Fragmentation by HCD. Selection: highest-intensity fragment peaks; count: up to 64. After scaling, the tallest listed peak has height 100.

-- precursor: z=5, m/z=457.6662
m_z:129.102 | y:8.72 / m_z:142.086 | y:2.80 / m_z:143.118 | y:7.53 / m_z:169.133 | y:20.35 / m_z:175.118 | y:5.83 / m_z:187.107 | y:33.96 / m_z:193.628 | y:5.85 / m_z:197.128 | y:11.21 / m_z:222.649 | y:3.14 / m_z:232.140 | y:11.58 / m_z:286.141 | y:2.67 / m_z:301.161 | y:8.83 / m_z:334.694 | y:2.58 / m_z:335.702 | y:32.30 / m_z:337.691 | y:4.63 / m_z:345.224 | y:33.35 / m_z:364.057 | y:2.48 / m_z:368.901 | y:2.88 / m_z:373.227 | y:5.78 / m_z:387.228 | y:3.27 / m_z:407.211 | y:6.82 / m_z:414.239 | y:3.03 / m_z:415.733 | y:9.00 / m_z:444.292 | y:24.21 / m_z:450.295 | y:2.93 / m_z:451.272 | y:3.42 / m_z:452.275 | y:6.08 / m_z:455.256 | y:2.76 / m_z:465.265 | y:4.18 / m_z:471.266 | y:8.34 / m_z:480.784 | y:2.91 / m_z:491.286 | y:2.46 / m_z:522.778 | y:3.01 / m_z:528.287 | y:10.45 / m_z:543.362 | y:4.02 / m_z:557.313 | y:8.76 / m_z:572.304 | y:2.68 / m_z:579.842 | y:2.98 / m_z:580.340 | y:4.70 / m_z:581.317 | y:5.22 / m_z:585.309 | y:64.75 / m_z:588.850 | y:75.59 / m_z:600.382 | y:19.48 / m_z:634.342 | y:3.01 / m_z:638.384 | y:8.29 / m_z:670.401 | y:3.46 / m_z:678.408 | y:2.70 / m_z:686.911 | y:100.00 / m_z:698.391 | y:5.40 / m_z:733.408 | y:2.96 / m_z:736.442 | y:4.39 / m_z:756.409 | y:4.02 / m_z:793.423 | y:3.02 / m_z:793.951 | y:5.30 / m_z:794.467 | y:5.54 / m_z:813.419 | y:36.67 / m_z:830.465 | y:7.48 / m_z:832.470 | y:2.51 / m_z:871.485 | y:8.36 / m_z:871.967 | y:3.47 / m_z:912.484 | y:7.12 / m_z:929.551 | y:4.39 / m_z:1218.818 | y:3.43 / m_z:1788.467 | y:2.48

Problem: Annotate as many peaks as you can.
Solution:
* 686.911 = y(13)++
* 588.850 = y(11)++
* 585.309 = b(7)
* 813.419 = b(9)
* 187.107 = internal SV
* 345.224 = y(3)
* 444.292 = y(4)
* 169.133 = internal VP-CO
* 600.382 = y(6)
* 232.140 = y(2)
* 197.128 = internal VP
* 528.287 = b(6)
* 301.161 = b(3)
* 557.313 = a(7)
* 471.266 = b(5)
* 638.384 = y(12)++
* 912.484 = b(10)
* 407.211 = b(9)++
* 175.118 = y(1)
* 698.391 = b(8)
* 793.951 = y(15)++
* 581.317 = b(18)+++
* 580.340 = y(11)-NH3++
* 736.442 = y(14)++
* 543.362 = y(5)
* 670.401 = a(8)
* 222.649 = y(4)++
* 793.423 = b(16)++
* 634.342 = internal PRHSVG
* 579.842 = y(11)-H2O++
* 286.141 = internal GID

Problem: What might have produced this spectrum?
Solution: GSRIGGGIDVPVPRHSVGVVIGR - almost certain, 99%

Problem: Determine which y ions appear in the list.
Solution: y1, y2, y3, y4, y5, y6, y11, y12, y13, y14 and y15.

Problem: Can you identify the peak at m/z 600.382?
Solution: The peak at m/z 600.382 is y(6): the last 6 residues (GVVIGR), charge 1+.